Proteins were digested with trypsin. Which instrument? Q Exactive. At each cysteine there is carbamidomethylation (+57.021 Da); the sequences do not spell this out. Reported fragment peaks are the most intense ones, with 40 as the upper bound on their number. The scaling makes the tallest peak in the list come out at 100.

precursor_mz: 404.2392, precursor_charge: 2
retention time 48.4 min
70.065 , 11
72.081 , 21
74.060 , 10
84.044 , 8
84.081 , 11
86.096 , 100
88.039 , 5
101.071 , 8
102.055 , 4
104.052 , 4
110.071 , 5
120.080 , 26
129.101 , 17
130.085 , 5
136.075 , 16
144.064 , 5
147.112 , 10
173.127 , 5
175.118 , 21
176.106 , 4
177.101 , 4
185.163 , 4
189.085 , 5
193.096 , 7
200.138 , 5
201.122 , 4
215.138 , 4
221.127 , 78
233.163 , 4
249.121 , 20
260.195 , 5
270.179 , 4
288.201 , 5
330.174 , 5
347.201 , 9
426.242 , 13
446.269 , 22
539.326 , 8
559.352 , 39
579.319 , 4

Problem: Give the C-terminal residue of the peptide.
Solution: R (arginine).

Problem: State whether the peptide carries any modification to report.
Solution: None.

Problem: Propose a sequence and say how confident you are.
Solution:
* TFLVTAR (confidence 99%)

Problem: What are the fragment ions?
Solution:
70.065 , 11 [?]
72.081 , 21 [imm. V]
74.060 , 10 [a1]
84.044 , 8 [?]
84.081 , 11 [?]
86.096 , 100 [imm. L/I]
88.039 , 5 [?]
101.071 , 8 [?]
102.055 , 4 [?]
104.052 , 4 [?]
110.071 , 5 [?]
120.080 , 26 [imm. F]
129.101 , 17 [?]
130.085 , 5 [?]
136.075 , 16 [?]
144.064 , 5 [?]
147.112 , 10 [?]
173.127 , 5 [int(VT-CO)]
175.118 , 21 [y1]
176.106 , 4 [?]
177.101 , 4 [?]
185.163 , 4 [?]
189.085 , 5 [?]
193.096 , 7 [?]
200.138 , 5 [?]
201.122 , 4 [int(VT)]
215.138 , 4 [?]
221.127 , 78 [a2]
233.163 , 4 [?]
249.121 , 20 [b2]
260.195 , 5 [?]
270.179 , 4 [?]
288.201 , 5 [?]
330.174 , 5 [y3-NH3]
347.201 , 9 [y3]
426.242 , 13 [?]
446.269 , 22 [y4]
539.326 , 8 [?]
559.352 , 39 [y5]
579.319 , 4 [?]